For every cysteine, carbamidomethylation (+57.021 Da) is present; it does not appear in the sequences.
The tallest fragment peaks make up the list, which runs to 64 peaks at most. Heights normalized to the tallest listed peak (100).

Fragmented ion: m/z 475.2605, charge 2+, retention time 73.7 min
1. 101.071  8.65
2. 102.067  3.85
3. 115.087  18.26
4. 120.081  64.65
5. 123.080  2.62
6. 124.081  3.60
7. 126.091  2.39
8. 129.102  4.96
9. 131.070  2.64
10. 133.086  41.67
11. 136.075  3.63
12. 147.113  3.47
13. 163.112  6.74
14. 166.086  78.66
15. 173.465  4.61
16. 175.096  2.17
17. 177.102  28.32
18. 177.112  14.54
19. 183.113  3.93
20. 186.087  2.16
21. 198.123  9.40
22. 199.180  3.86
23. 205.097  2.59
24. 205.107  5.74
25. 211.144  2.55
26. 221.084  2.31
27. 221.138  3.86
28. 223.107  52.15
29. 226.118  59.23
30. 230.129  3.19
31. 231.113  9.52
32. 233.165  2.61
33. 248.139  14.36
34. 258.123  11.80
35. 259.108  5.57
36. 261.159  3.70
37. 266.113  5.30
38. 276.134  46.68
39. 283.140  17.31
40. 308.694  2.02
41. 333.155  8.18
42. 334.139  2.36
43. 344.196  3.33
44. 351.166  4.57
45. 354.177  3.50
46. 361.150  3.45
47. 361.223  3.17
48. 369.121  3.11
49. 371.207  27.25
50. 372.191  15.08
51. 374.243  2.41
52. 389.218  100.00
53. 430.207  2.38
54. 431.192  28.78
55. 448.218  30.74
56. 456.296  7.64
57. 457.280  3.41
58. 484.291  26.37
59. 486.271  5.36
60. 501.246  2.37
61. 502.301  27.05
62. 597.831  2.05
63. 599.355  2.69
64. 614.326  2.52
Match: QFLIPQGF (confident, 99%)
Chemical formula: C47H68N10O11
Share of listed intensity explained: 75%
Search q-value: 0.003
Specificity: one end was not made by the enzyme
Fragment matches:
1. 101.071  8.65 (a1)
2. 102.067  3.85 (n/a)
3. 115.087  18.26 (n/a)
4. 120.081  64.65 (imm. F)
5. 123.080  2.62 (n/a)
6. 124.081  3.60 (n/a)
7. 126.091  2.39 (n/a)
8. 129.102  4.96 (n/a)
9. 131.070  2.64 (n/a)
10. 133.086  41.67 (n/a)
11. 136.075  3.63 (n/a)
12. 147.113  3.47 (n/a)
13. 163.112  6.74 (n/a)
14. 166.086  78.66 (y1)
15. 173.465  4.61 (n/a)
16. 175.096  2.17 (n/a)
17. 177.102  28.32 (n/a)
18. 177.112  14.54 (n/a)
19. 183.113  3.93 (n/a)
20. 186.087  2.16 (QG internal)
21. 198.123  9.40 (PQ-28 internal)
22. 199.180  3.86 (n/a)
23. 205.097  2.59 (y2-18)
24. 205.107  5.74 (n/a)
25. 211.144  2.55 (IP internal)
26. 221.084  2.31 (n/a)
27. 221.138  3.86 (n/a)
28. 223.107  52.15 (y2)
29. 226.118  59.23 (PQ internal)
30. 230.129  3.19 (n/a)
31. 231.113  9.52 (n/a)
32. 233.165  2.61 (FL-28 internal)
33. 248.139  14.36 (a2)
34. 258.123  11.80 (b2-18)
35. 259.108  5.57 (b2-17)
36. 261.159  3.70 (FL internal)
37. 266.113  5.30 (n/a)
38. 276.134  46.68 (b2)
39. 283.140  17.31 (PQG internal)
40. 308.694  2.02 (n/a)
41. 333.155  8.18 (y3-18)
42. 334.139  2.36 (y3-17)
43. 344.196  3.33 (n/a)
44. 351.166  4.57 (y3)
45. 354.177  3.50 (n/a)
46. 361.150  3.45 (n/a)
47. 361.223  3.17 (a3)
48. 369.121  3.11 (n/a)
49. 371.207  27.25 (b3-18)
50. 372.191  15.08 (b3-17)
51. 374.243  2.41 (FLI internal)
52. 389.218  100.00 (b3)
53. 430.207  2.38 (y4-18)
54. 431.192  28.78 (y4-17)
55. 448.218  30.74 (y4)
56. 456.296  7.64 (n/a)
57. 457.280  3.41 (n/a)
58. 484.291  26.37 (b4-18)
59. 486.271  5.36 (n/a)
60. 501.246  2.37 (n/a)
61. 502.301  27.05 (b4)
62. 597.831  2.05 (n/a)
63. 599.355  2.69 (b5)
64. 614.326  2.52 (n/a)

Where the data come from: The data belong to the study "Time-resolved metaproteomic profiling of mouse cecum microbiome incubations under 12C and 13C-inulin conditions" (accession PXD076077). The protein sample was treated with trypsin for digestion. Instrument and fragmentation method: Orbitrap Fusion, HCD.